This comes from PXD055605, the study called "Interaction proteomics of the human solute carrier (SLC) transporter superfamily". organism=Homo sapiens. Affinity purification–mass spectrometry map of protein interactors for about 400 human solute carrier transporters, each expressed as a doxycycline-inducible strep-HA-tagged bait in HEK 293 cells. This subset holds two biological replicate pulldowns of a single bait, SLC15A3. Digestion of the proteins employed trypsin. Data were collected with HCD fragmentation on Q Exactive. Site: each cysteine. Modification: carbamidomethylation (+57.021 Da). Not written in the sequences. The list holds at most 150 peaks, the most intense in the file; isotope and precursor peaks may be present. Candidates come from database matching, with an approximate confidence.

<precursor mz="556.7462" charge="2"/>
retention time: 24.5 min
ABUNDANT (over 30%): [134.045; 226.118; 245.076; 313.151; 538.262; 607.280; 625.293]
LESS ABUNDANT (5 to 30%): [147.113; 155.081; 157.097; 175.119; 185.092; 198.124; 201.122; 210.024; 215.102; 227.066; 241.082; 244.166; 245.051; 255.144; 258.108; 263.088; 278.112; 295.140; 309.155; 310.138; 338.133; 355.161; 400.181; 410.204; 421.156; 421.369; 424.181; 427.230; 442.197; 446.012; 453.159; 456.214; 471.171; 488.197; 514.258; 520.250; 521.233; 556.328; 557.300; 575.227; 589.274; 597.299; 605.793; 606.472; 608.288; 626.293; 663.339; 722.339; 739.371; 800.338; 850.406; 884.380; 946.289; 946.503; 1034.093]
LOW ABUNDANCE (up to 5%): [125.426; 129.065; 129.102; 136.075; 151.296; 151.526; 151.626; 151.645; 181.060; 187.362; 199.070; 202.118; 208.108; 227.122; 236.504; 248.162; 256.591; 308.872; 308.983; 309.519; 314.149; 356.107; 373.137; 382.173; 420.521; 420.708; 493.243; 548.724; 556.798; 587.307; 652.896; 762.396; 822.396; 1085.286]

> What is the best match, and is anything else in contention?
1) SPQPGASPQED (very high)

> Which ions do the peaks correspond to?
y1 (134.05), y2 (263.09), y4 (488.20), y5 (575.23), y8 (800.34), b2 (185.09), b3 (313.15), b4 (410.20), b6 (538.26), b7 (625.29), b8 (722.34), b9 (850.41), y2-H2O (245.08), y3-H2O (373.14), y4-NH3 (471.17), b3-H2O (295.14), b6-H2O (520.25), b6-NH3 (521.23), b7-H2O (607.28), a2 (157.10), a7 (597.30), internal GA (129.07), internal PG (155.08), internal PQ-CO (198.12), internal PQ (226.12), internal QE (258.11), internal PQE (355.16), internal PQ M+1 (227.12), b7-H2O M+1 (608.29), b7 M+1 (626.29)

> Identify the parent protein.
Solute carrier family 15 member 3 (SLC15A3, Q8IY34), residues 296 to 306.

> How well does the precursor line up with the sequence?
Referenced to the computed m/z of 556.7464, the error is -0.3 ppm.

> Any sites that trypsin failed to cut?
No.

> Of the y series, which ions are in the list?
y1, y2, y4, y5 and y8.